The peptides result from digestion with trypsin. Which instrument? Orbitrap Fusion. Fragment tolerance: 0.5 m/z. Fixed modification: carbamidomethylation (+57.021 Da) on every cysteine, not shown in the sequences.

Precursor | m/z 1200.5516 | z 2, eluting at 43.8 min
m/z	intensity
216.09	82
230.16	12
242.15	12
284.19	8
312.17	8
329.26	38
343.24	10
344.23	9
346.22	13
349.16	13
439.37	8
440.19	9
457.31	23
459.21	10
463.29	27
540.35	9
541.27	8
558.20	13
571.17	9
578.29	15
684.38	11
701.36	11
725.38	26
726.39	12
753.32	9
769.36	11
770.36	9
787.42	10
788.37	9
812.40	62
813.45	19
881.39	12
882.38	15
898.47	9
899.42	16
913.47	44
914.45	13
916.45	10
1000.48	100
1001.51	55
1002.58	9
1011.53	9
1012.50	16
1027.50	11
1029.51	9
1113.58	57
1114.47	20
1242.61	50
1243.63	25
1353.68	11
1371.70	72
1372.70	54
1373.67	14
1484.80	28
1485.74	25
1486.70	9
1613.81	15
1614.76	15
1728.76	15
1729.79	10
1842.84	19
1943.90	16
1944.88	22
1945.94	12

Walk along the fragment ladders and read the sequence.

A neutral mass of 2399.089 Da follows from the precursor at m/z 1200.5516 with charge 2+.

y series read C-terminus first; origin at water plus a proton (19.018):
y ion 349.16: +330.14 = an unassigned stretch
y ion 463.29: +114.13 = N
y ion 578.29: +115.00 = D
y ion 725.38: +147.09 = F
y ion 812.40: +87.02 = S
y ion 913.47: +101.07 = T
y ion 1000.48: +87.01 = S
y ion 1113.58: +113.10 = L/I
y ion 1242.61: +129.03 = E
y ion 1371.70: +129.09 = E
y ion 1484.80: +113.10 = L/I
y ion 1613.81: +129.01 = E
y ion 1728.76: +114.95 = D
y ion 1842.84: +114.08 = N
y ion 1943.90: +101.06 = T
From the final y ion to the full peptide (MH+): 456.20 = an unassigned stretch

b ladder, read from the N-terminal end, beginning with a proton (1.007):
b2 216.09: +215.08 = maybe K/Q + S, or N + T; order not shown
b3 329.26: +113.17 = L/I
b4 457.31: +128.05 = K/Q
b5 558.20: +100.89 = T
b7 787.42: +229.22 = maybe D + N, or K/Q + T; order not shown
b8 916.45: +129.03 = E
b9 1029.51: +113.06 = L/I

Sequence with mass gaps: [gap 215.08]L(K/Q)TNDELEELSTSFDN[gap 330.14]. Read L as L or I.

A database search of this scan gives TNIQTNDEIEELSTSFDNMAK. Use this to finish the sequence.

The gap of 215.08 is TN, calculated 215.091.
The gap of 330.14 is MAK, calculated 330.173.
Total: 2399.080 Da calculated, 2399.089 Da from the precursor.

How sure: near certain
Assigned peaks:
349.16  y3
463.29  y4
578.29  y5
725.38  y6
812.40  y7
913.47  y8
1000.48  y9
1113.58  y10
1242.61  y11
1371.70  y12
1484.80  y13
1613.81  y14
1728.76  y15
1842.84  y16
1943.90  y17
216.09  b2
329.26  b3
457.31  b4
558.20  b5
787.42  b7
916.45  b8
1029.51  b9
1353.68  y12-H2O
1027.50  y18-H2O++
312.17  b3-NH3
439.37  b4-H2O
440.19  b4-NH3
540.35  b5-H2O
769.36  b7-H2O
898.47  b8-H2O
899.42  b8-NH3
1011.53  b9-H2O
1012.50  b9-NH3
726.39  y6 M+1
813.45  y7 M+1
914.45  y8 M+1
1001.51  y9 M+1
1114.47  y10 M+1
1243.63  y11 M+1
1372.70  y12 M+1
1485.74  y13 M+1
1614.76  y14 M+1
1729.79  y15 M+1
1944.88  y17 M+1